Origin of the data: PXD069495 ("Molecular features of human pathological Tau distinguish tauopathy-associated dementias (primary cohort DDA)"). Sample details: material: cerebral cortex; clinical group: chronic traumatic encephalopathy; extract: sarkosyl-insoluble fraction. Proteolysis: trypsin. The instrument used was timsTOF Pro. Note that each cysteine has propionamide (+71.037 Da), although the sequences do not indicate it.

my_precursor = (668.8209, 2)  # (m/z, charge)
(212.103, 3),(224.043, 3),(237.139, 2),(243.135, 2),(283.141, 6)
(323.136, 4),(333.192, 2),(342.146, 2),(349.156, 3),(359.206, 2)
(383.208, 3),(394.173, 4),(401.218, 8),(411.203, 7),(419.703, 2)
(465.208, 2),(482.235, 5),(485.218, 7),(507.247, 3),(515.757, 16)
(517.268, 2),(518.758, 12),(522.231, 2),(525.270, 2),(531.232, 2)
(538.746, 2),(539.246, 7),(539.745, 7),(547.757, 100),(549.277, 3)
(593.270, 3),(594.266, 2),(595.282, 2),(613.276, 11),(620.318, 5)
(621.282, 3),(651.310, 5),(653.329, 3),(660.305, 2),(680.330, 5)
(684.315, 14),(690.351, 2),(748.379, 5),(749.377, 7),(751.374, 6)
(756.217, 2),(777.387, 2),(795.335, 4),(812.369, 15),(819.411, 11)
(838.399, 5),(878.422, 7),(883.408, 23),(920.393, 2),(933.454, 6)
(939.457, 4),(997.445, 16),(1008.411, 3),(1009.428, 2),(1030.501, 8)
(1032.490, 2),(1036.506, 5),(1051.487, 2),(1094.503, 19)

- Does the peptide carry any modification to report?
  Yes, as follows: oxidation on M9.

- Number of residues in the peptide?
  Residues: 11.

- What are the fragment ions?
  485.218: y3 +M[Oxidation]YR
613.276: y4 +Q
684.315: y5 +A
812.369: y6 +Q
883.408: y7 +A
997.445: y8 +N
1094.503: y9 +P
547.757: y9^2
243.135: b2 +LE
525.270: b5 +PNA
653.329: b6 +Q
549.277: y4-CH4SO
620.318: y5-CH4SO
748.379: y6-CH4SO
795.335: y6-NH3
819.411: y7-CH4SO
933.454: y8-CH4SO
1030.501: y9-CH4SO
515.757: y9-CH4SO^2
539.246: y9-NH3^2
507.247: b5-H2O
660.305: precursor-NH3^2
212.103: internal PN
283.141: internal PNA
482.235: internal PNAQA
539.745: y9-NH3^2+i

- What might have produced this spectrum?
  LEPNAQAQM[Oxidation]YR (99%)

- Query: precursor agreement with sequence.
  Error in ppm: +2.3 (calculated m/z 668.8193).